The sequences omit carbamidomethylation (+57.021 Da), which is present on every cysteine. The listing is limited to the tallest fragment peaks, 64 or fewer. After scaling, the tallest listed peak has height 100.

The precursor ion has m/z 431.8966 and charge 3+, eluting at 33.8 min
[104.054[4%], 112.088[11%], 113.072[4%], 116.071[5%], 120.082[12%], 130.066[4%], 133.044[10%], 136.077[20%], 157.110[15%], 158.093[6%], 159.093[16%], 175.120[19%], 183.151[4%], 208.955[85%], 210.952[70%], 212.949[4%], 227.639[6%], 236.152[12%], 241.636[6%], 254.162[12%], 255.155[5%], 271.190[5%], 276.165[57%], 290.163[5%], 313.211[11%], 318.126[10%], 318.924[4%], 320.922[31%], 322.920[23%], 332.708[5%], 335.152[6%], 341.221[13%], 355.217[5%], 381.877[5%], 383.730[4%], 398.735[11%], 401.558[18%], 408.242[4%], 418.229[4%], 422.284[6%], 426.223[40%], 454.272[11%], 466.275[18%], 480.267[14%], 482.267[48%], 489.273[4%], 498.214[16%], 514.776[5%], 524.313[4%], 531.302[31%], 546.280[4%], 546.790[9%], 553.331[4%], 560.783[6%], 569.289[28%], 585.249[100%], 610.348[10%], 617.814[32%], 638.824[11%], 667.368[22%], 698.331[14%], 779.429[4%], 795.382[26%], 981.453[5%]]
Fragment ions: 585.249 [y4], 482.267 [b3-NH3], 426.223 [p-NH3^3], 569.289 [y8^2], 795.382 [y6], 136.077 [immonium Y], 175.120 [y1], 159.093 [immonium W], 498.214 [y3], 157.110 [b2^2], 480.267 [b7^2], 698.331 [y5], 313.211 [b2], 112.088 [immonium R-NH3], 398.735 [b6^2], 133.044 [immonium C(cam)], 318.126 [y2-NH3], 335.152 [y2], 241.636 [b3-NH3^2], 158.093 [y1-NH3], 355.217 [b5^2], 290.163 [b4-NH3^2], 779.429 [b6-NH3], 553.331 [internal RWPI]
Leading candidate: RRWPISYCR
Confidence: very high, 99%
Formula: C57H88N20O13S; Calculated monoisotopic mass: 1292.6560 Da; Share of listed intensity explained: 44%; Bond coverage: 8 of 8; Taxon: Homo sapiens; Stretches of unproven order: none

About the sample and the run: Sample: Homo sapiens. The sample: extract: whole proteome; method: triplex SILAC (light/medium/heavy), basic reversed-phase fractionation, Q Exactive; silac mix: light DMSO, medium lenalidomide 1 uM, heavy lenalidomide 10 uM; fraction: 24. Peptides were generated by digestion with trypsin. Fragmented by HCD.